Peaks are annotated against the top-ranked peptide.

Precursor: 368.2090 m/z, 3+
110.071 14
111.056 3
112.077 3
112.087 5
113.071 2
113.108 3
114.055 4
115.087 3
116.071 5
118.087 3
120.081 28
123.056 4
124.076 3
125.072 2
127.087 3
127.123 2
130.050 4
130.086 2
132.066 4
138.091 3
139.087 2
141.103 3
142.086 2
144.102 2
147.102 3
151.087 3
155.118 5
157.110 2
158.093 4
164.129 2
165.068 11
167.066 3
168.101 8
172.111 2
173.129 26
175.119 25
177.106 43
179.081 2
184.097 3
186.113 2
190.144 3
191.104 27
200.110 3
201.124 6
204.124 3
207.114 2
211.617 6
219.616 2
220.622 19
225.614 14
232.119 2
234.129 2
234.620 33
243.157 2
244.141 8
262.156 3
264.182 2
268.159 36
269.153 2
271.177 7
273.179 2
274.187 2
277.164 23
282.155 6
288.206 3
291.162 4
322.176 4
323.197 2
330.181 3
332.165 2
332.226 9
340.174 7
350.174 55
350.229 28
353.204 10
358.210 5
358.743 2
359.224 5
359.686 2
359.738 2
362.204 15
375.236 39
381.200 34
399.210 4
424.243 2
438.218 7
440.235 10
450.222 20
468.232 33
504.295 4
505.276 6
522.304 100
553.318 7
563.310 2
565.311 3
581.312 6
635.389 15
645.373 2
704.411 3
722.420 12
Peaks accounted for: 175.119 -> y1 +R; 288.206 -> y2 +I; 375.236 -> y3 +S; 522.304 -> y4 +F; 635.389 -> y5 +I; 722.420 -> y6 +S; 244.141 -> b2 +RS; 381.200 -> b3 +H; 191.104 -> b3^2; 468.232 -> b4 +S; 234.620 -> b4^2; 581.312 -> b5 +I; 291.162 -> b5^2; 157.110 -> y1-18; 158.093 -> y1-17; 271.177 -> y2-17; 358.210 -> y3-17; 504.295 -> y4-18; 505.276 -> y4-17; 704.411 -> y6-18; 450.222 -> b4-18; 225.614 -> b4-18^2; 563.310 -> b5-18; 282.155 -> b5-18^2; 399.210 -> b7-18^2; 353.204 -> a3; 440.235 -> a4; 553.318 -> a5; 362.204 -> parent-18^3; 173.129 -> internal SI-28; 201.124 -> internal SI; 110.071 -> imm(H); 112.087 -> imm(R-17); 120.081 -> imm(F)
Rank 1: RSHSIFSIR (confident)
Monoisotopic mass: 1101.6043 Da; Mass error: +0.8 ppm; Bond coverage: 7 of 8; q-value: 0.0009; Source protein: Kinesin-like protein KIF20A (KIF20A, O95235); Location: 379-387; Stretches of unproven order: R1-S2

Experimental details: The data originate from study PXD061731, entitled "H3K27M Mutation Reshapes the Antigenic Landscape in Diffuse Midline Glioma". The sample is from Homo sapiens. The sample: strain: BT245; material: cells; genotype: H3K27M mutant (parental); health: diffuse midline glioma, H3K27-altered; treatment: untreated; medium: tumour stem medium; extract: HLA class I immunoprecipitation (W6/32). Prep note: protease digestion skipped. Instrument: Orbitrap Exploris 480; fragmentation: HCD.